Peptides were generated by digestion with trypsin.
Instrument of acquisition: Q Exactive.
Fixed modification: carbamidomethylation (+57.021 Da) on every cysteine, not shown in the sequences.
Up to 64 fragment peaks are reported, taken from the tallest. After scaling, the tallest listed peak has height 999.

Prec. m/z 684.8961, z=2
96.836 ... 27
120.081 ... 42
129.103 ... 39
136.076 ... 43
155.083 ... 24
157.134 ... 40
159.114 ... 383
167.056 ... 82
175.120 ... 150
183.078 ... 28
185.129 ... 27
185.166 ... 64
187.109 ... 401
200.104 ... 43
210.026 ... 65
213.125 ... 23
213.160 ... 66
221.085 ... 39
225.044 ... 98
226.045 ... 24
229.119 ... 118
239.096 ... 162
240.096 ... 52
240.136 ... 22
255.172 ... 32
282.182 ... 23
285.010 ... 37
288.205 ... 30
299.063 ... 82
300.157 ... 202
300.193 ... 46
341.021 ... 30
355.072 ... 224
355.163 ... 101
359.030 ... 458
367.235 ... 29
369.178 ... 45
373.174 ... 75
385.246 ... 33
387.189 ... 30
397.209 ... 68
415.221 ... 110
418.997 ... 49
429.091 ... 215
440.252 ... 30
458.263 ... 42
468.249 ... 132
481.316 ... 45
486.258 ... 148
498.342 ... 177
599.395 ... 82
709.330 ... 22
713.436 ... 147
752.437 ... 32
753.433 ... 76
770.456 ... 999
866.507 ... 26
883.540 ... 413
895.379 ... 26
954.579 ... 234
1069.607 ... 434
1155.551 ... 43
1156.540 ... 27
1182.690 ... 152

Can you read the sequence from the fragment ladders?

The precursor's neutral mass is 1367.778 Da, given m/z 684.8961 and charge 2+.

Here is the y series, read from the C-terminus and starting from water plus a proton (19.018):
y1 175.120: +156.102 = R
y2 288.205: +113.085 = L/I
y4 498.342: +210.137 = a gap that may be L/I + P (this step gives no order)
y5 599.395: +101.053 = T
y6 713.436: +114.041 = N
y7 770.456: +57.020 = G
y8 883.540: +113.084 = L/I
y9 954.579: +71.039 = A
y10 1069.607: +115.028 = D
y11 1182.690: +113.083 = L/I
Whole peptide (MH+) minus the last y ion: 186.09 = a gap that may be W, or S + V (this step gives no order)

We read the b series from the N-terminus, starting from a proton (1.007):
b2 187.109: +186.102 = a gap that may be S + V (this step gives no order)
b3 300.193: +113.084 = L/I
b4 415.221: +115.028 = D
b5 486.258: +71.037 = A

From these steps alone: (186.102 Da)LDALGNT(210.137 Da)LR. L stands for leucine or isoleucine, which have the same mass.

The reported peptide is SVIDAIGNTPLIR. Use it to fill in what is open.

186.102: SV, 186.100 by calculation
210.137: PL, 210.137 by calculation
The whole peptide comes to 1367.777 Da, against 1367.778 measured.

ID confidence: confident
Fragment ions: {"internal-AI-CO": 157.134, "a2+": 159.114, "y1+": 175.120, "internal-AI": 185.129, "internal-VI-CO": 185.166, "b2+": 187.109, "internal-VI": 213.160, "internal-ID": 229.119, "b3-H2O+": 282.182, "y2+": 288.205, "internal-IDA": 300.157, "b3+": 300.193, "b4-H2O+": 397.209, "b4+": 415.221, "a5+": 458.263, "b5-H2O+": 468.249, "y4-NH3+": 481.316, "b5+": 486.258, "y4+": 498.342, "y5+": 599.395, "y6+": 713.436, "y7-NH3+": 753.433, "y7+": 770.456, "y8-NH3+": 866.507, "y8+": 883.540, "y9+": 954.579, "y10+": 1069.607, "y11+": 1182.690}